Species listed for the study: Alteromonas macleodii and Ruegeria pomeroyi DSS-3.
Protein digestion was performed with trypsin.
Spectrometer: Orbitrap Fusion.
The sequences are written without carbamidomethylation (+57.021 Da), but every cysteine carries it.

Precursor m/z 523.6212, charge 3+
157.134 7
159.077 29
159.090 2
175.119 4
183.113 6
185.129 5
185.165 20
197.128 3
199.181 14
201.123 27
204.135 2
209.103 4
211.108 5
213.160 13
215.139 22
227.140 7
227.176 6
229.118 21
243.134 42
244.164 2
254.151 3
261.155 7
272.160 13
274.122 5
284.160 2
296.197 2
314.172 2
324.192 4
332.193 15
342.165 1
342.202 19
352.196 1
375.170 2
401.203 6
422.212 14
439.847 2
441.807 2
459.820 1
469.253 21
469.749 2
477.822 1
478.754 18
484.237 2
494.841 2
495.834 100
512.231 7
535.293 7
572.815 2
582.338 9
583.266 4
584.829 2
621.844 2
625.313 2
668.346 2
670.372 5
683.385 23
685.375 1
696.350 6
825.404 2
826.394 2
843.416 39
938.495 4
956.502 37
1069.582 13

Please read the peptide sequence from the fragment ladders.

With m/z 523.6212 and charge 3+, the precursor has a neutral mass of 1567.842 Da.

y fragments, read from the C-terminus, starting with one water and one proton (19.018):
y2 204.135: +185.117 = a mass that would fit G + K
y3 261.155: +57.020 = G
y4 332.193: +71.038 = A
y5 469.253: +137.060 = H
y6 582.338: +113.085 = L/I
y7 683.385: +101.047 = T
y8 843.416: +160.031 = C(+57.02)
y9 956.502: +113.086 = L/I
y10 1069.582: +113.080 = L/I
Gap from the last y ion to MH+: 499.27 = an unresolved gap

b fragments, read from the N-terminus, starting with one proton (1.007):
b2 159.077: +158.070 = a mass that would fit A + S, or G + T
b3 272.160: +113.083 = L/I
b4 401.203: +129.043 = E

b 401.203 plus y 1069.582 differs from the neutral mass plus two protons by 99.07 = V

Partial sequence: (158.070 Da)LEVLLCTLHAG(185.117 Da). I and L are not distinguished.

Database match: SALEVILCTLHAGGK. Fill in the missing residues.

SA weighs 158.069, for the gap of 158.070.
GK weighs 185.116, for the gap of 185.117.
Whole peptide: calculated 1567.839 Da, measured 1567.842.

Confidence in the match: 0.99
Matched peaks:
157.134 internal AL-CO
159.077 b2
185.129 internal AL
185.165 internal VI-CO
197.128 internal TL-H2O
199.181 internal IL-CO
201.123 internal EV-CO
204.135 y2
209.103 internal HA
211.108 internal EV-H2O
213.160 internal VI
215.139 internal TL
227.176 internal IL
229.118 internal EV
243.134 internal LE
244.164 a3
254.151 b3-H2O
261.155 y3
272.160 b3
274.122 internal LC
314.172 internal ALE
324.192 internal LEV-H2O
332.193 y4
342.202 internal LEV
352.196 internal TLH
375.170 internal LCT
401.203 b4
422.212 y8²⁺
469.253 y5
469.749 y9-H2O²⁺
478.754 y9²⁺
512.231 internal CTLH
535.293 y10²⁺
582.338 y6
584.829 y11²⁺
683.385 y7
825.404 y8-H2O
826.394 y8-NH3
843.416 y8
938.495 y9-H2O
956.502 y9
1069.582 y10